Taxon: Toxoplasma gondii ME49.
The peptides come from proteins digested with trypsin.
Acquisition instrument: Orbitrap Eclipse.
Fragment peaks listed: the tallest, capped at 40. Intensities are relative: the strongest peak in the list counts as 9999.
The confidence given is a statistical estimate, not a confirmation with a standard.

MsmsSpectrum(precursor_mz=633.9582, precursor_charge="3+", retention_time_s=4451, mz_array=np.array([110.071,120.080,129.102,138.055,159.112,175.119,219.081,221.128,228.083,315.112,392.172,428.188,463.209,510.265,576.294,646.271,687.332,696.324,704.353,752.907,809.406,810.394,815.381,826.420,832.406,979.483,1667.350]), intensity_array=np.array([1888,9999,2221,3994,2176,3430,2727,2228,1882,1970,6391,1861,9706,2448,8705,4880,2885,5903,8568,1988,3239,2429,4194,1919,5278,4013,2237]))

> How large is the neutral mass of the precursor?
Neutral mass: 1898.853 Da; formula: (m/z − 1.00728) × 3.

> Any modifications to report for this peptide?
Yes, specifically oxidation on M2, carbamidomethylation on C3 and carbamidomethylation on C16.

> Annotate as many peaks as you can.
y1 +R at 175.119, y3 +GC(cam) at 392.172, y4 +A at 463.209, y5 +L at 576.294, y6 +Q at 704.353, y7 +Q at 832.406, y8 +F at 979.483, b2 +AM(ox) at 219.081, b6 at 646.271, y6-NH3 at 687.332, y7-NH3 at 815.381, b3-CH4SO at 315.112, Imm-F at 120.080

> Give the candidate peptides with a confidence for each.
AM(ox)C(cam)PGISSTFQQLAGC(cam)R
Conf.: very strong
Runners-up: -

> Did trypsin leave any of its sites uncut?
No.

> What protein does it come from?
Pyrophosphate--fructose 6-phosphate 1-phosphotransferase (PFKII, A0A125YKV6), residues 836 to 852.